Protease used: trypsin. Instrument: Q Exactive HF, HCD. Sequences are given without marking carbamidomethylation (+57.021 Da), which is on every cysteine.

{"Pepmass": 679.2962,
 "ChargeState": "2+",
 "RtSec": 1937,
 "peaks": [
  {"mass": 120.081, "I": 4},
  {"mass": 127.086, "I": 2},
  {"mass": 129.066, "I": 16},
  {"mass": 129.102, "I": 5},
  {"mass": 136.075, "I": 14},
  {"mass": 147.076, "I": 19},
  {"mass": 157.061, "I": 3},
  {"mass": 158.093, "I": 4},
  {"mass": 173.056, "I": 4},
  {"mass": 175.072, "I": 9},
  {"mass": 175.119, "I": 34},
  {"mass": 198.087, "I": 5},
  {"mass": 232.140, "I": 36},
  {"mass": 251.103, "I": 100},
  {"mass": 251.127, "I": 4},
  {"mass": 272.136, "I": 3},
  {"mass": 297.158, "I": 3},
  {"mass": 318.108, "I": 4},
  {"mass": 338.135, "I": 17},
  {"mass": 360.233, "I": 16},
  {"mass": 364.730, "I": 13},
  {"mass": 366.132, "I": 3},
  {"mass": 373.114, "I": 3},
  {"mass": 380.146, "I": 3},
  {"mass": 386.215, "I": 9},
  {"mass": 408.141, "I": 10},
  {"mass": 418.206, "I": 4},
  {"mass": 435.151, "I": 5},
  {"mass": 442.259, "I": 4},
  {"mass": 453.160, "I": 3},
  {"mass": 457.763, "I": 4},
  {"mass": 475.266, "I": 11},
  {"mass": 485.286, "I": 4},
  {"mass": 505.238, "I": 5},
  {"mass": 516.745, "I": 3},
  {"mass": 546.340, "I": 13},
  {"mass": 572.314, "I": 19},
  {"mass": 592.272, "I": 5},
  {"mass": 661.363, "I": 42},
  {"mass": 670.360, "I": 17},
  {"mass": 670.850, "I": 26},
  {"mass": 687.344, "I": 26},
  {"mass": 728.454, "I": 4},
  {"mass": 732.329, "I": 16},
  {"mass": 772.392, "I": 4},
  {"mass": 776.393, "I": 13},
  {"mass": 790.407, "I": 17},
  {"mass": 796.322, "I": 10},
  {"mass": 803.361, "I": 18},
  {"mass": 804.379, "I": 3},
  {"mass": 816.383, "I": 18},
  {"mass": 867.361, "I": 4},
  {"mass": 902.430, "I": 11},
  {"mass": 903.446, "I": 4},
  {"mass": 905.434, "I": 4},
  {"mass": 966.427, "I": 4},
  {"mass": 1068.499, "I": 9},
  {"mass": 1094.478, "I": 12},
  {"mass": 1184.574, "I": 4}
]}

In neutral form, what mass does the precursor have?
M = (m/z − 1.00728) × 2 = 1356.578 Da.

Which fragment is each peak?
175.12 [y1], 776.39 [y6], 905.43 [y7], 251.10 [b2], 338.14 [b3], 453.16 [b4], 158.09 [y1-17], 435.15 [b4-18], 136.08 [immonium Y]

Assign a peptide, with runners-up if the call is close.
- YSSDEEQKESR (very likely)